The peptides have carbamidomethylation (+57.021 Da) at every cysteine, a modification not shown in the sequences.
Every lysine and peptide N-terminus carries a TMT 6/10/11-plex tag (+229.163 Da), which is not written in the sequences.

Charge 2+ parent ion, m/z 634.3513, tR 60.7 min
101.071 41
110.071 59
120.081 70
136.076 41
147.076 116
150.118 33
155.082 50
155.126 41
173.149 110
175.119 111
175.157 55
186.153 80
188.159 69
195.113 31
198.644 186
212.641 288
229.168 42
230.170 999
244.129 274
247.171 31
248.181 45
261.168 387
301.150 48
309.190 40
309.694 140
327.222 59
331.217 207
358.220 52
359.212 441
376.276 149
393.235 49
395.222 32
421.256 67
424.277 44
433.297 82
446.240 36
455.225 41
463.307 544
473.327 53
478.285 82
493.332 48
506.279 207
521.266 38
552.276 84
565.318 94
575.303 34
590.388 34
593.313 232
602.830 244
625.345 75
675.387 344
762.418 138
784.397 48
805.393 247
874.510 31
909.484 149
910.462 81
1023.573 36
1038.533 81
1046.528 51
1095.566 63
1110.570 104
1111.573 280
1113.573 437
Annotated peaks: y1 at 376.276; y2 at 463.307; y4 at 675.387; y5 at 762.418; y6 at 909.484; b1 at 359.212; b2 at 506.279; b3 at 593.313; b5 at 805.393; y6-H2O++ at 446.240; b3-H2O at 575.303; a1 at 331.217; a2 at 478.285; a3 at 565.318; prec-H2O++ at 625.345; immonium F at 120.081; tag ion at 230.170
Suggested sequence: EFSPDSK
Conf.: good, 95%
Elemental formula: C51[13C]8H92N10[15N]2O18; Error: +1.5 ppm; Intensity explained: 48%; Bond coverage: 5 of 6; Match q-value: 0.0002

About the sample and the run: This one is from Equus caballus. The sample: material: saliva; mixed conditions: acute abdominal disease and healthy horses with pooled internal standard. Proteolytic enzyme: trypsin. Recorded on Q Exactive Plus.